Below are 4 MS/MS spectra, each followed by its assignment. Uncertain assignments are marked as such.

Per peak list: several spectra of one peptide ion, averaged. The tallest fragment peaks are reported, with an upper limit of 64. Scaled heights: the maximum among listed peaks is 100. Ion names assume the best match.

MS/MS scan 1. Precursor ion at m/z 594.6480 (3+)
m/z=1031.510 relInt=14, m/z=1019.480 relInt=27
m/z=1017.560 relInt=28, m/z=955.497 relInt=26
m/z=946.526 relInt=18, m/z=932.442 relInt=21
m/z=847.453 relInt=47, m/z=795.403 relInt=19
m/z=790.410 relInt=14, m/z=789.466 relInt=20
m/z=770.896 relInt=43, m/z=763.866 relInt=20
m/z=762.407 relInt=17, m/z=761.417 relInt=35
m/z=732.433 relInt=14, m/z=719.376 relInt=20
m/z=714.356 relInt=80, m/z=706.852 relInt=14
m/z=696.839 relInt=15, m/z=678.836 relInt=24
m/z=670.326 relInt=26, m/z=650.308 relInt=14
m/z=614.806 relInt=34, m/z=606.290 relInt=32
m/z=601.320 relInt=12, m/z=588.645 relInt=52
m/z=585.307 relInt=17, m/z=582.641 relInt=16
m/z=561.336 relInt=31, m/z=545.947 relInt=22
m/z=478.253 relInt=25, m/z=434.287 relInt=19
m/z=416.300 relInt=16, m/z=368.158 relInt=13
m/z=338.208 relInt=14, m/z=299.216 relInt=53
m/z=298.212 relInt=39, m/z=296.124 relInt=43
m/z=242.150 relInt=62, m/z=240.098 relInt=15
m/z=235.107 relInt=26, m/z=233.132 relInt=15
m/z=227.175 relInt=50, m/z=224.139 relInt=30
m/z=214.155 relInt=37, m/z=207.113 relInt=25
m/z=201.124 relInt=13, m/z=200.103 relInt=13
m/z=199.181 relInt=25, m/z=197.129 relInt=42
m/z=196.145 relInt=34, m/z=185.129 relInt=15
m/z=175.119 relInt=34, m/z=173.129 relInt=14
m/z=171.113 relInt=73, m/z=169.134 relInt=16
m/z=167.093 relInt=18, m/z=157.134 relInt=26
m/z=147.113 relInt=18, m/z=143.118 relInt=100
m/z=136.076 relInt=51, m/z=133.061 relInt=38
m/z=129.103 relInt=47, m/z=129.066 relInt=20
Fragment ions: y1 at 147.11 | y3 at 416.30 | y6 at 761.42 | y7 at 955.50 | y7++ at 478.25 | y9++ at 614.81 | y10++ at 678.84 | y11++ at 714.36 | y12++ at 770.90 | b2 at 242.15 | y1-H2O at 129.10 | y9-NH3++ at 606.29 | y10-NH3++ at 670.33 | b2-H2O at 224.14 | b3-NH3 at 338.21 | a2 at 214.16 | precursor-H2O+++ at 588.65 | internal LIA at 298.21 | y6 M+1 at 762.41
Top hit: QLIAQSWH[Carbamidomethyl]TDEIRK
Confidence: secure
Modified residues: carbamidomethylation on H8; Bonds covered: 8 of 13; Source protein: Phosphoenolpyruvate carboxylase (ppc, P00864); Order not shown by the fragments: Q1-L2, S6-W7, T9-E11, I12-R13

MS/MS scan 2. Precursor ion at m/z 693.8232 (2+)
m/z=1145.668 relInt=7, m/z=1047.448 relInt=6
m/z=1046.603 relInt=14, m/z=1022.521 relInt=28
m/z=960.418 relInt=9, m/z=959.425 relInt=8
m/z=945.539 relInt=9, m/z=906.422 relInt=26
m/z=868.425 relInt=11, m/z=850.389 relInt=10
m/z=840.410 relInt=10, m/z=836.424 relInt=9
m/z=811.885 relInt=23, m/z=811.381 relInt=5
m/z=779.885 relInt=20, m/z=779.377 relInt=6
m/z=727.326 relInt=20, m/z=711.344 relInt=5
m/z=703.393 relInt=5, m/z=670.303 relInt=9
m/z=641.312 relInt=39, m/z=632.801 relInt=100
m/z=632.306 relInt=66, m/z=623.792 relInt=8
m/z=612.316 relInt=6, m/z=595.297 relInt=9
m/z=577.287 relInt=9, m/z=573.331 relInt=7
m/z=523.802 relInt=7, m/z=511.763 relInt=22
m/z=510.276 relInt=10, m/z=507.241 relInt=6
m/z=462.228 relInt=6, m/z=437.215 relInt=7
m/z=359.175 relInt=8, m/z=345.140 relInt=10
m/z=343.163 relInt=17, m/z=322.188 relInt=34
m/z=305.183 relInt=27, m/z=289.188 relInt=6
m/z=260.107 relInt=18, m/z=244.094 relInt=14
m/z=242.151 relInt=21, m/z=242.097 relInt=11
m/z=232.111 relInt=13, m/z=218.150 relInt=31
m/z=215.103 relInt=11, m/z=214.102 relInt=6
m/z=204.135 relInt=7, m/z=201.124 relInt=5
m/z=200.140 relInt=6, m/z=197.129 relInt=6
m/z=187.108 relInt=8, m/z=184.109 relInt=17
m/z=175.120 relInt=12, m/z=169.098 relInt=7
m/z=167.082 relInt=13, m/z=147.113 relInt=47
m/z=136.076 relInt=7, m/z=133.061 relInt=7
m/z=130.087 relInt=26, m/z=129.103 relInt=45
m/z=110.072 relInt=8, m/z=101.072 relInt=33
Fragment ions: y1 at 147.11 | y2 at 218.15 | y3 at 305.18 | y5 at 507.24 | y6 at 670.30 | y7 at 727.33 | y8 at 840.41 | b2 at 260.11 | b3 at 359.18 | y1-H2O at 129.10 | y1-NH3 at 130.09 | y2-H2O at 200.14 | y2-NH3 at 201.12 | b2-H2O at 242.10 | a1 at 101.07 | a2 at 232.11 | immonium Y at 136.08
Top hit: QMVM[Carbamidomethyl]IGYSDSAK
Confidence: secure
Modified residues: carbamidomethylation on M4; Bonds covered: 9 of 11; Source protein: Phosphoenolpyruvate carboxylase (ppc, P00864); Order not shown by the fragments: Q1-M2, S8-D9

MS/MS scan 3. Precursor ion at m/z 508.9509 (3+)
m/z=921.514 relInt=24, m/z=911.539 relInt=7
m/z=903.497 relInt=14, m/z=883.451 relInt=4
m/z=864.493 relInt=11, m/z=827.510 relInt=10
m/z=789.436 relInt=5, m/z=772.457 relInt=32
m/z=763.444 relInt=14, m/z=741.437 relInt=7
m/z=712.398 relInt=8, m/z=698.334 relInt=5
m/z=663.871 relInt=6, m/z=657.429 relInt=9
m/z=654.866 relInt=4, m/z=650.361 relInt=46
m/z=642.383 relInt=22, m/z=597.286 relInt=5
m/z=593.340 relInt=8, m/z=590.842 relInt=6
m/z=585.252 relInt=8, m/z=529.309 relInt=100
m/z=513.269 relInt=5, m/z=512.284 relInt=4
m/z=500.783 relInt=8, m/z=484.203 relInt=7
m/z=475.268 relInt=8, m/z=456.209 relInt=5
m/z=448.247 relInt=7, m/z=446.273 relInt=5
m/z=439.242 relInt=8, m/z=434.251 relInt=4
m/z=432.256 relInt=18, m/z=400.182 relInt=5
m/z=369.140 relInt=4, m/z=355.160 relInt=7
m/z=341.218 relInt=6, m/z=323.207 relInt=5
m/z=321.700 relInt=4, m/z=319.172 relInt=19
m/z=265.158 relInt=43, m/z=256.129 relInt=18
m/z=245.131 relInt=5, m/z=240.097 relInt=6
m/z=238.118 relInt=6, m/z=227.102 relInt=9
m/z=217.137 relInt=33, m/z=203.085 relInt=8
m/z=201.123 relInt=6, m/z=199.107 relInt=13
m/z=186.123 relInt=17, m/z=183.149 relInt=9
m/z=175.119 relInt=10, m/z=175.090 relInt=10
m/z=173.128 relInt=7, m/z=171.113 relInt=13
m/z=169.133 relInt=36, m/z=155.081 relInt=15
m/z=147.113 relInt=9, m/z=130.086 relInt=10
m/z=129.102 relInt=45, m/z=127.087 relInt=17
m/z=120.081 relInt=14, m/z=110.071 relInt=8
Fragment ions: y1 at 175.12 | y3 at 319.17 | y4 at 432.26 | y5 at 529.31 | y5++ at 265.16 | y6++ at 321.70 | y8 at 827.51 | y12++ at 663.87 | y13++ at 712.40 | y13+++ at 475.27 | b2 at 199.11 | b4 at 456.21 | b5 at 585.25 | b6 at 698.33 | b8 at 883.45 | y5-NH3 at 512.28 | y11-NH3++ at 590.84 | y12-H2O++ at 654.87 | a2 at 171.11 | internal PEQ at 355.16 | internal PEQE at 484.20 | internal PEQEL at 597.29
Top hit: TPEQELGKLPLGSR
Confidence: secure
Modified residues: none; Bonds covered: 10 of 13; Source protein: Phosphoenolpyruvate carboxylase (ppc, P00864); Order not shown by the fragments: E3-Q4, G7-K8, G12-S13

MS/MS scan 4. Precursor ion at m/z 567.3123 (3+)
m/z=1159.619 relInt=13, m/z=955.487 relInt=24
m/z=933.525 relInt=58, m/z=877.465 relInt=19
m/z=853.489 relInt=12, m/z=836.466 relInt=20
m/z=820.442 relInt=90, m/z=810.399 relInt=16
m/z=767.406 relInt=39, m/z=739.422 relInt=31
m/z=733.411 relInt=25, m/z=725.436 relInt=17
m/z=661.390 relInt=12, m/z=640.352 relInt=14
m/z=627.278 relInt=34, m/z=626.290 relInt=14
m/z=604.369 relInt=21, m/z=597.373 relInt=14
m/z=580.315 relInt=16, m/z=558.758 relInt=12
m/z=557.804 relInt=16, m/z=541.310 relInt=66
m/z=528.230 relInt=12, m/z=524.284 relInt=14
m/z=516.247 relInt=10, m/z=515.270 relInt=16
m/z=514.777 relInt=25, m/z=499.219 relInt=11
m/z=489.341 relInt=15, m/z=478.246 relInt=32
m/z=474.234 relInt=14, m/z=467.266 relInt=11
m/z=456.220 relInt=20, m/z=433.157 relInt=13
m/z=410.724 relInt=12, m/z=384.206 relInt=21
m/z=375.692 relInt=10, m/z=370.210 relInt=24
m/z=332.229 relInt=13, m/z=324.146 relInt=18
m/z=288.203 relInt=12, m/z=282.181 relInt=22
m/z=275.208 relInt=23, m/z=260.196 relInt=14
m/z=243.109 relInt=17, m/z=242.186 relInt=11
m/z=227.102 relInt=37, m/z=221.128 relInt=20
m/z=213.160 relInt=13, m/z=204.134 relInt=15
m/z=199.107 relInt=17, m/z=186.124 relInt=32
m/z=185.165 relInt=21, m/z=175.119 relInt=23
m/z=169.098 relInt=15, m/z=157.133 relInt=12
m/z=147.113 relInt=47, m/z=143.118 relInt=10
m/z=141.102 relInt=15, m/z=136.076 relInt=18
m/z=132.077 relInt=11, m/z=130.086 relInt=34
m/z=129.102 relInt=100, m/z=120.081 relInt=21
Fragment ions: y1 at 147.11 | y2 at 275.21 | y4 at 489.34 | y5 at 604.37 | y6 at 733.41 | y7 at 820.44 | y7++ at 410.72 | y8 at 933.53 | y8++ at 467.27 | y10 at 1159.62 | y10++ at 580.32 | b4 at 541.31 | b6 at 767.41 | b6++ at 384.21 | y1-H2O at 129.10 | y1-NH3 at 130.09 | b2-NH3 at 282.18 | b2-H2O++ at 141.10 | b4-NH3 at 524.28 | b6-NH3++ at 375.69 | a1 at 143.12 | internal SEDT at 433.16
Top hit: [Carbamidomethyl]-LKNQPELSEDTIKK
Confidence: uncertain
Runners-up: LK[Carbamidomethyl]NQPELSEDTIKK, uncertain
Source protein: Phosphoenolpyruvate carboxylase (ppc, P00864)

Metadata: The analysed material came from Escherichia coli. Tandem mass spectra were obtained by HCD.